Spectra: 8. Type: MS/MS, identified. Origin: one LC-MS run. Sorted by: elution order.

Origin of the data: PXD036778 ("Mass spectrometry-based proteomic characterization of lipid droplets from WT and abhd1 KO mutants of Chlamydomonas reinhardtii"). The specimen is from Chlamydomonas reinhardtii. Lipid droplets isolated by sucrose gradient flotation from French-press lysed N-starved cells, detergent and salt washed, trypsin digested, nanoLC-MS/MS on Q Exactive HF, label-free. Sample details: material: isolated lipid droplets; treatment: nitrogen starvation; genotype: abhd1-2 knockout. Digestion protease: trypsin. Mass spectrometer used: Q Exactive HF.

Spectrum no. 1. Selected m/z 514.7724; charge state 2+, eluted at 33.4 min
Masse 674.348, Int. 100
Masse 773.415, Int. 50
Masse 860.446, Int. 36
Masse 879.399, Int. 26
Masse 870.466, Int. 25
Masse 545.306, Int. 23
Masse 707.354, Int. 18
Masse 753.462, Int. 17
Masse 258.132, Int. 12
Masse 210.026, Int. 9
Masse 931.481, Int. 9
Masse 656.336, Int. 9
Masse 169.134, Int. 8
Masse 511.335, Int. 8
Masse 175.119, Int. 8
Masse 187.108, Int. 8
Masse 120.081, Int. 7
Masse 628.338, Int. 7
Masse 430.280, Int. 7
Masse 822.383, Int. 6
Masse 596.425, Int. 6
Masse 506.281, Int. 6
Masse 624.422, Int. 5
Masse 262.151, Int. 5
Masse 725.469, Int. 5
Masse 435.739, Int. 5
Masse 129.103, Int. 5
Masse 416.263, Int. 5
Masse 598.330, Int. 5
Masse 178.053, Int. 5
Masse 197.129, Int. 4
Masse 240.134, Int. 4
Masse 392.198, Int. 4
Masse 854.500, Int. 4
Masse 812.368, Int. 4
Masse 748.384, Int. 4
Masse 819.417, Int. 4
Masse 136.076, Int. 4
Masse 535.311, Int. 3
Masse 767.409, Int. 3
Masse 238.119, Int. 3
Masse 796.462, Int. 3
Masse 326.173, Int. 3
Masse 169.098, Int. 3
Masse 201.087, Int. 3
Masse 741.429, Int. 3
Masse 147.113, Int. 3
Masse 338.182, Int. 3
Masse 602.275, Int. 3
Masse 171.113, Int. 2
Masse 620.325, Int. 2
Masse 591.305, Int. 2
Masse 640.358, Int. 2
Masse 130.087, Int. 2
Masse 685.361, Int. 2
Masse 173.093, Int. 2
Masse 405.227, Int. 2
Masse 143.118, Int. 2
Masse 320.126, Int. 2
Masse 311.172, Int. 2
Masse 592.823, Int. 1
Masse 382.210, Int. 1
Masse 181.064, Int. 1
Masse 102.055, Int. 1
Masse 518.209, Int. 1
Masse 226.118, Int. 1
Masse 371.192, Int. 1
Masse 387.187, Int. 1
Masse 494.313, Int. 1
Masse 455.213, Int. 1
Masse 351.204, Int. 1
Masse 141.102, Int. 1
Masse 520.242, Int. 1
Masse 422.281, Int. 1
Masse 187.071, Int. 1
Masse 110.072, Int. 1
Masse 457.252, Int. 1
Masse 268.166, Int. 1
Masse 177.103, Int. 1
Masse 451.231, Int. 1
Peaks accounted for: y1 = 175.119, y4 = 416.263, y5 = 545.306, y6 = 674.348, y7 = 773.415, y8 = 870.466, y8++ = 435.739, y6-H2O = 656.336, b3-H2O = 238.119, internal VA-CO = 143.118, internal PV-CO = 169.134, internal VA = 171.113, internal PV = 197.129, internal PVE = 326.173, internal EVAA = 371.192, internal PVEE = 455.213, E immonium = 102.055
Putative IDs:
1. GTPVEEVAAR (very high)
Organism: Chlamydomonas reinhardtii
Order not fixed by the main ion series: G1-T2, V7-A9

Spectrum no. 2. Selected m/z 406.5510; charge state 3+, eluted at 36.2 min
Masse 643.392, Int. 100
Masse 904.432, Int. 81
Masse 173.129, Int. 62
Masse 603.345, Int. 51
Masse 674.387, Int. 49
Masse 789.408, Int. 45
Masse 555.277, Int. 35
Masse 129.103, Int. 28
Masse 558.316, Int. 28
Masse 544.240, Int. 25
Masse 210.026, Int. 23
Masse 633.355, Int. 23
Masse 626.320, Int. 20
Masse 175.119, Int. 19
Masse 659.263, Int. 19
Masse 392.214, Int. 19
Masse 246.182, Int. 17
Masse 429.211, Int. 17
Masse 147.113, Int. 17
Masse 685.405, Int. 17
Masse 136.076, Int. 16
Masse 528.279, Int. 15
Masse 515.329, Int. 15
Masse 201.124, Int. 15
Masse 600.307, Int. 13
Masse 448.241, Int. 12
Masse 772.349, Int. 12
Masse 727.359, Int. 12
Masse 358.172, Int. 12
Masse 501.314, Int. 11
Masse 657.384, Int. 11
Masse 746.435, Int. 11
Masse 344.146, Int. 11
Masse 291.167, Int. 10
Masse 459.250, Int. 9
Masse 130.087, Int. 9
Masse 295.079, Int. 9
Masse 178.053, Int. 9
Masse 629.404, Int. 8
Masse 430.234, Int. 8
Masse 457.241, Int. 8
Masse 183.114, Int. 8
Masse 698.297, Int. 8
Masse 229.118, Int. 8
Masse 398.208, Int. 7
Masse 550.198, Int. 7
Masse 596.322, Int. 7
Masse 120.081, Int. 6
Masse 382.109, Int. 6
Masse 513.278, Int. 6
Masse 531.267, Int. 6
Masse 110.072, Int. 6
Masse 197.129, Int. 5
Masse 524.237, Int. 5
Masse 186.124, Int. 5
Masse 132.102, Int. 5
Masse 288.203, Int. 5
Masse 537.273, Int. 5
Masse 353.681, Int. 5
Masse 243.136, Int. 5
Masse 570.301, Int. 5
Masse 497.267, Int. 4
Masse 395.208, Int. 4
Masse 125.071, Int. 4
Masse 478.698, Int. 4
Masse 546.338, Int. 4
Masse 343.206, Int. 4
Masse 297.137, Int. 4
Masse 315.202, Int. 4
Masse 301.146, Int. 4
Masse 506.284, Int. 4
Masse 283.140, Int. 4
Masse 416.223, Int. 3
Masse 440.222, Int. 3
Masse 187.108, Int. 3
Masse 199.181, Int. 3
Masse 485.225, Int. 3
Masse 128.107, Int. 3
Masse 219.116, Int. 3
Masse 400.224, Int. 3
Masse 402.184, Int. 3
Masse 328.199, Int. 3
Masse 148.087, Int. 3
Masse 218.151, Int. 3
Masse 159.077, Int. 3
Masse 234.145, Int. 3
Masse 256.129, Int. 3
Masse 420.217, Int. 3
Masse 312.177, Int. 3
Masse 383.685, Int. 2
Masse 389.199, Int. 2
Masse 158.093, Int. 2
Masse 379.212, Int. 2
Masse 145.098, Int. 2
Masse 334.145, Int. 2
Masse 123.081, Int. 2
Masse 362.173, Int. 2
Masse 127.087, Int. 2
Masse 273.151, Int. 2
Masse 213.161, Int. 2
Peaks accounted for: y1 = 147.113, y2 = 246.182, y6 = 603.345, y7 = 674.387, y8 = 789.408, y8++ = 395.208, y9 = 904.432, b2 = 201.124, y1-H2O = 129.103, y1-NH3 = 130.087, b2-H2O = 183.114, b9-H2O++ = 420.217, a2 = 173.129, internal LDD = 344.146, internal GGKD = 358.172
Putative IDs:
1. SILDDAGGKDVK (very high)
Organism: Chlamydomonas reinhardtii
Order not fixed by the main ion series: S1-I2, G7-D10

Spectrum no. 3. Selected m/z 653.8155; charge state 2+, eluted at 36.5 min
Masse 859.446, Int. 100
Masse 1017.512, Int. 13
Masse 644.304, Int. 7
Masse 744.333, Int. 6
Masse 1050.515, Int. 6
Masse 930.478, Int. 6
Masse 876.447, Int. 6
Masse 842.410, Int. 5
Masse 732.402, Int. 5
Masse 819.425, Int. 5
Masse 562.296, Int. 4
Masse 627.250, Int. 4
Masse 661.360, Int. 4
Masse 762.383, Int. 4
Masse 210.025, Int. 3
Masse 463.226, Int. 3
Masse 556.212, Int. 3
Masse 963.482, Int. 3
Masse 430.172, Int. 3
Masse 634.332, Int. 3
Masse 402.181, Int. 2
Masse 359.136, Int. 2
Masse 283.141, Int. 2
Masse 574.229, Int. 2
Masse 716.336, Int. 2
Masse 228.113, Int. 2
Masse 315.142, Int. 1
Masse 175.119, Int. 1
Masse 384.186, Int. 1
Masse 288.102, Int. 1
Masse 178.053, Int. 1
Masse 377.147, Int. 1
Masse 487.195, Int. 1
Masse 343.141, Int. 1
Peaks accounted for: y1 = 175.119, y6 = 634.332, y8 = 762.383, y9 = 859.446, y10 = 930.478, y11 = 1017.512, b4 = 377.147, y9-NH3 = 842.410, b4-H2O = 359.136, b5-CH4SO = 384.186, b5-H2O = 430.172
Putative IDs:
1. AAM[+15.9949]SAPGAVAGMTR (high)
Organism: Chlamydomonas reinhardtii
Order not fixed by the main ion series: A1-M3, G7-A8, V9-T13

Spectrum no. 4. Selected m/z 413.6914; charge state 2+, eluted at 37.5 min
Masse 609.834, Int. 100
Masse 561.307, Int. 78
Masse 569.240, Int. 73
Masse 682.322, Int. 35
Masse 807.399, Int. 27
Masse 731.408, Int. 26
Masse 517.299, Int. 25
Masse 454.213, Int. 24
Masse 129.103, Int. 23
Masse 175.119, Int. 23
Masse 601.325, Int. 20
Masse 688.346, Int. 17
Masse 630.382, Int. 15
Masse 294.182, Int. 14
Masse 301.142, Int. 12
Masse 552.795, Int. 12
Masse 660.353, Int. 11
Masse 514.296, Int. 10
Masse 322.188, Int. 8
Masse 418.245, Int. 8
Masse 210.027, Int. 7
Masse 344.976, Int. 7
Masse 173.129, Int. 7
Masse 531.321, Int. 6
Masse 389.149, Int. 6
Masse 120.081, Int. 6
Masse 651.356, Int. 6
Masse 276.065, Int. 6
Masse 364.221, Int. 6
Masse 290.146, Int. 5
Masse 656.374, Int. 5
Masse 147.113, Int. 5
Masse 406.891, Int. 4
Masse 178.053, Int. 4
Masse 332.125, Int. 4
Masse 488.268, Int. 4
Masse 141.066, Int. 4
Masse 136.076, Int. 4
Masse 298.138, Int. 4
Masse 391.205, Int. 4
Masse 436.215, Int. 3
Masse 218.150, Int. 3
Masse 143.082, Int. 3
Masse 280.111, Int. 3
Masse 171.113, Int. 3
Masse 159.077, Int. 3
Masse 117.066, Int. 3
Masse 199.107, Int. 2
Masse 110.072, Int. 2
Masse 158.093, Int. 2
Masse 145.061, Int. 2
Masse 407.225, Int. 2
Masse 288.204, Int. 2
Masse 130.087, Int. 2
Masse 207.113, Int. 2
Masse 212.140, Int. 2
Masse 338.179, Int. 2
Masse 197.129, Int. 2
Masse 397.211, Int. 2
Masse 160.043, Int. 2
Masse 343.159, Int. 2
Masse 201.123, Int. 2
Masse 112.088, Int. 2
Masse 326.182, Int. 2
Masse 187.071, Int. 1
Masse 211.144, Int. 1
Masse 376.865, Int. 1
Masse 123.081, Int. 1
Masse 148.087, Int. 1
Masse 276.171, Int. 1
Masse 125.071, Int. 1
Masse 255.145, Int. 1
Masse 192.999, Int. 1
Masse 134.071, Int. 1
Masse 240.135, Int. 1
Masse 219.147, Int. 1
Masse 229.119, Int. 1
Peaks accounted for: y1 = 147.113, y2 = 294.182, y3 = 454.213, y4 = 569.240, y5 = 682.322, b2 = 145.061, y1-H2O = 129.103, y1-NH3 = 130.087, y2-H2O = 276.171, b3-H2O = 240.135, a2 = 117.066, internal LDC[+57.0215] = 389.149, F immonium = 120.081
Putative IDs:
1. GSLDC[+57.0215]FK (very high)
Order not fixed by the main ion series: G1-S2

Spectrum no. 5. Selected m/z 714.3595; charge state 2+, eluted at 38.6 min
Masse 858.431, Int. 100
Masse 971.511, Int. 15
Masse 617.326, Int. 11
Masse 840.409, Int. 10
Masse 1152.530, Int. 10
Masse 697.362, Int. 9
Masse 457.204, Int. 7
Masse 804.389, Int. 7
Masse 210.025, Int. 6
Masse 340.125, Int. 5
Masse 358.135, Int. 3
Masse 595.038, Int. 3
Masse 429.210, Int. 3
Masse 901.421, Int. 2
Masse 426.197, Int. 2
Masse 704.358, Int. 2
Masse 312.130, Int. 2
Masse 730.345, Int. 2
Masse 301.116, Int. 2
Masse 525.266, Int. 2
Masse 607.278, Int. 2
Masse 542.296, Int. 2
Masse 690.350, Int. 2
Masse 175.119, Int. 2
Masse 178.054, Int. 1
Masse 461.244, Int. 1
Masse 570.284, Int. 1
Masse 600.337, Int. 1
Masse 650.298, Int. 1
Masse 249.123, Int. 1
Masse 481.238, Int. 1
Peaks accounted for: y7 = 617.326, y8 = 704.358, y10 = 858.431, y11 = 971.511, b5 = 358.135, b6 = 457.204, b7 = 570.284, y10-H2O = 840.409, b5-H2O = 340.125, a6 = 429.210, a7 = 542.296, internal GGAD = 301.116, internal PGSPAA = 481.238
Putative IDs:
1. GGGADVIPGSPAAGSSK (high)
Organism: Chlamydomonas reinhardtii
Order not fixed by the main ion series: G1-D5, P8-G9, P11-K17

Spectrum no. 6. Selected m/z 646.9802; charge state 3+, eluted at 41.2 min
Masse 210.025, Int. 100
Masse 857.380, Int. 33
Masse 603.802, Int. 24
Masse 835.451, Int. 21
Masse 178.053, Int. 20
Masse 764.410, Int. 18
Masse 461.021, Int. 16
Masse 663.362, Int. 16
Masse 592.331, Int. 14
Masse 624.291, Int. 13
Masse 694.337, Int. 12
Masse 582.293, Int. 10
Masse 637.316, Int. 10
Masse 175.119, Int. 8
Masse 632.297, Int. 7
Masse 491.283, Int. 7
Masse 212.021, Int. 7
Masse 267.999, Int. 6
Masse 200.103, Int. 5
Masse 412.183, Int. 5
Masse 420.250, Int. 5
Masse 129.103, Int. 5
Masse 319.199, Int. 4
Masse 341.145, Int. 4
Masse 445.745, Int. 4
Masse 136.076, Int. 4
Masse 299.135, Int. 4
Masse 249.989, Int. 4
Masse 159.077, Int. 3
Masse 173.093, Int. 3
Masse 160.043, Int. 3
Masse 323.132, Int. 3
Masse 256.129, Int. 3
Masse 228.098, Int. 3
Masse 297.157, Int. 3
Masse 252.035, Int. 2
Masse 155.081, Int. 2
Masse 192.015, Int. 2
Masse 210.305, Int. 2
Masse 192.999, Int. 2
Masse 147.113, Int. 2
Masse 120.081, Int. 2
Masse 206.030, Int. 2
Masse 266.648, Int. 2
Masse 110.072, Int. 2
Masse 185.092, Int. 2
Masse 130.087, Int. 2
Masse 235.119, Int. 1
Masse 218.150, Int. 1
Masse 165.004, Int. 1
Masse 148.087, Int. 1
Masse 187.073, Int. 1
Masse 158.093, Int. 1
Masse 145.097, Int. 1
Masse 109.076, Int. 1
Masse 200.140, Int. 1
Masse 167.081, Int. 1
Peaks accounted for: y1 = 147.113, y2 = 218.150, y3 = 319.199, y4 = 420.250, y5 = 491.283, y6 = 592.331, y7 = 663.362, y8 = 764.410, y9 = 835.451, y1-H2O = 129.103, y1-NH3 = 130.087, y2-H2O = 200.140, b4-H2O = 341.145, b5-H2O = 412.183
Putative IDs:
1. AATDAEASASASAATATATTAK (high)
Organism: Chlamydomonas reinhardtii
Order not fixed by the main ion series: A1-A13

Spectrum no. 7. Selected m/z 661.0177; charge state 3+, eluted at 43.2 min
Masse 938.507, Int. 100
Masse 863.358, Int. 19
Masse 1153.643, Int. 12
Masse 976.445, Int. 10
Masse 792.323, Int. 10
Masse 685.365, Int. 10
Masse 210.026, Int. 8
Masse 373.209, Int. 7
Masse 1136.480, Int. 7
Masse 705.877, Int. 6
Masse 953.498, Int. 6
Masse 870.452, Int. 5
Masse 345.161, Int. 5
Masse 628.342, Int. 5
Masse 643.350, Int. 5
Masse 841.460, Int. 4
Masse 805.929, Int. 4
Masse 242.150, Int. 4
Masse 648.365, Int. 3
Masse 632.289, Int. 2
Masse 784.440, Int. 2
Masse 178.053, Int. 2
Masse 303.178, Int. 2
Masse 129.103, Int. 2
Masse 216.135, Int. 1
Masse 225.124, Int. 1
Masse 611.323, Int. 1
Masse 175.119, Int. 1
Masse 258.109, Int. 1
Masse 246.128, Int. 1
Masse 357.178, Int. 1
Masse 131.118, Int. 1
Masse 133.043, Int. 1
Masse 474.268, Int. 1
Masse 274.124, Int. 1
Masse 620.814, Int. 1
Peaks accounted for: y1 = 175.119, y2 = 303.178, y5 = 628.342, y6 = 685.365, y7 = 784.440, y8 = 841.460, y9 = 938.507, y11 = 1153.643, y13++ = 648.365, y14++ = 705.877, y16++ = 805.929, y17++ = 870.452, b2 = 242.150, y5-NH3 = 611.323, b2-NH3 = 225.124, internal SK = 216.135, internal QE = 258.109, internal VEQ = 357.178
Putative IDs:
1. LQETVDAASKPGVGPVEQR (very high)
Organism: Chlamydomonas reinhardtii
Order not fixed by the main ion series: L1-Q2, T4-V5, S9-K10, P15-E17
Further peaks fit a co-eluting peptide: ALC[+57.0215]LAC[+57.0215]GSDPEK, charge 2, m/z 660.80; its peaks: b3 = 345.161, y3 = 373.209, y6 = 632.289, y7 = 792.323, y8 = 863.358, y9 = 976.445, y10 = 1136.480

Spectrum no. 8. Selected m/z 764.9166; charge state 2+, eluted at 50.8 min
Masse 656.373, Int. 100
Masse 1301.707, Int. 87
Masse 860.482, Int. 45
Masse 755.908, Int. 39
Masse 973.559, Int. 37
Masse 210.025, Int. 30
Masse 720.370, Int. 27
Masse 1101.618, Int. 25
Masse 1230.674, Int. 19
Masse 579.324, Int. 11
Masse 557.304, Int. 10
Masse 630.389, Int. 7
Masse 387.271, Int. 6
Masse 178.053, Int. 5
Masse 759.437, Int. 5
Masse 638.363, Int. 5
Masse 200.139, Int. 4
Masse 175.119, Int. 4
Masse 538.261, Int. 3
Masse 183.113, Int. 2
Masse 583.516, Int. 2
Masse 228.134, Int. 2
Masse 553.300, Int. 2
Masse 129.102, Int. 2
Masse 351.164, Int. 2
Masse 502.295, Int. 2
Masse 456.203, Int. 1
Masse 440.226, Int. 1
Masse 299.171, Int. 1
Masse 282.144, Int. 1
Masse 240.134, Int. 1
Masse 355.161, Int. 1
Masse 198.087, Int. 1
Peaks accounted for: y1 = 175.119, y3 = 387.271, y4 = 502.295, y5 = 630.389, y6 = 759.437, y7 = 860.482, y8 = 973.559, y9 = 1101.618, y10 = 1230.674, y11 = 1301.707, b2 = 228.134, b3 = 299.171, b3-NH3 = 282.144, b5-H2O = 538.261, a2 = 200.139, parent-H2O++ = 755.908
Putative IDs:
1. QVAEQLTEKDVIR (very high)
Order not fixed by the main ion series: Q1-V2, V11-I12